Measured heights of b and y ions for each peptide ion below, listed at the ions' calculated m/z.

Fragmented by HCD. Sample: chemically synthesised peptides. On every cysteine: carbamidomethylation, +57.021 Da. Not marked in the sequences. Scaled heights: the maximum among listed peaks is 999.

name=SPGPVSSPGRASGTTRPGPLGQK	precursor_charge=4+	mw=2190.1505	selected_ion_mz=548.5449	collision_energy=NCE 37
Ion m/z	RA	Annotation
147.113	541	y1+
185.092	415	b2+
242.114	262	b3+
332.193	178	y3+
352.205	58	y10+++
527.294	266	y16+++
556.304	172	y17+++
556.315	172	y11++
585.315	797	y18+++
618.338	473	y19+++
650.689	499	y20+++
669.696	723	y21+++
696.404	204	y7+
790.437	426	y16++
833.953	177	y17++
877.469	999	y18++
927.003	327	y19++
$$$$

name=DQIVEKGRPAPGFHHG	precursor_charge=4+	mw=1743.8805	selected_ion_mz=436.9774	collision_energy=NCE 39
Ion m/z	RA	Annotation
213.098	999	y2+
244.093	401	b2+
249.116	34	y4++
326.154	107	y6++
350.157	193	y3+
357.177	42	b3+
410.198	37	y8++
463.578	46	y13+++
497.226	44	y4+
516.760	167	y10++
547.801	54	b10++
554.247	126	y5+
580.807	208	y11++
645.329	210	y12++
651.300	147	y6+
694.863	78	y13++
819.390	43	y8+
$$$$

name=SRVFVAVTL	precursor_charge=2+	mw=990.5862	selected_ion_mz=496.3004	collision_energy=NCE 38
Ion m/z	RA	Annotation
132.102	254	y1+
233.150	467	y2+
244.140	50	b2+
295.176	7	b5++
330.695	10	b6++
343.209	20	b3+
430.753	20	b8++
490.277	122	b4+
589.346	311	b5+
660.383	999	b6+
759.451	343	b7+
860.499	36	b8+
$$$$

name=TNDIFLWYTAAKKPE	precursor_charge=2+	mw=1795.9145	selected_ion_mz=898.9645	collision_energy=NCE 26
Ion m/z	RA	Annotation
216.098	92	b2+
245.113	999	y2+
331.125	618	b3+
373.208	293	y3+
444.209	253	b4+
501.303	120	y4+
572.340	117	y5+
591.277	185	b5+
643.377	51	y6+
704.361	134	b6+
733.906	128	y12++
744.425	162	y7+
791.419	69	y13++
848.441	124	y14++
890.441	317	b7+
907.488	361	y8+
1093.568	374	y9+
1206.652	263	y10+
1353.720	242	y11+
1424.721	48	b12+
1552.816	338	b13+
$$$$

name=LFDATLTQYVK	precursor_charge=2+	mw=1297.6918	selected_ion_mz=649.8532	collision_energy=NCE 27
Ion m/z	RA	Annotation
147.113	141	y1+
246.181	91	y2+
261.160	380	b2+
376.187	358	b3+
409.245	118	y3+
426.745	10	y7++
447.224	74	b4+
537.303	81	y4+
548.271	49	b5+
593.311	25	y10++
638.351	346	y5+
661.356	25	b6+
751.435	285	y6+
762.403	14	b7+
852.483	423	y7+
890.462	11	b8+
923.520	279	y8+
1038.547	999	y9+
1053.525	24	b9+
1152.594	11	b10+
1185.615	145	y10+
$$$$

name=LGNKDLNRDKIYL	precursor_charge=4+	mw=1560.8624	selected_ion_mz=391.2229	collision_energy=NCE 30
Ion m/z	RA	Annotation
132.102	604	y1+
171.113	66	b2+
264.642	17	b5++
285.156	27	b3+
295.165	736	y2+
385.547	30	b10+++
408.249	47	y3+
426.579	66	y10+++
461.261	107	y7++
464.593	179	y11+++
477.597	45	b12+++
483.600	999	y12+++
513.770	62	b9++
517.803	217	y8++
528.278	64	b5+
575.317	363	y9++
577.817	699	b10++
634.359	65	b11++
639.364	385	y10++
921.515	40	y7+
$$$$

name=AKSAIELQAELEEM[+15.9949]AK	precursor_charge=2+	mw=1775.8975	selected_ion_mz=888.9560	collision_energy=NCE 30
Ion m/z	RA	Annotation
147.113	165	y1+
200.139	759	b2+
218.150	151	y2+
287.171	297	b3+
358.208	331	b4+
365.185	280	y3+
471.293	492	b5+
494.228	229	y4+
600.335	312	b6+
623.271	268	y5+
642.346	56	b12++
713.419	409	b7+
736.355	298	y6+
841.478	252	b8+
853.438	58	y15++
865.397	332	y7+
912.515	139	b9+
936.434	723	y8+
1041.557	149	b10+
1064.493	619	y9+
1154.642	146	b11+
1177.577	660	y10+
1306.620	999	y11+
1412.727	63	b13+
1419.704	270	y12+
1490.741	123	y13+
1577.773	313	y14+
$$$$

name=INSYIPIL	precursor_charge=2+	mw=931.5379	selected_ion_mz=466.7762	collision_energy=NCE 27
Ion m/z	RA	Annotation
132.102	846	y1+
342.239	331	y3+
478.230	175	b4+
591.314	999	b5+
688.366	154	b6+
$$$$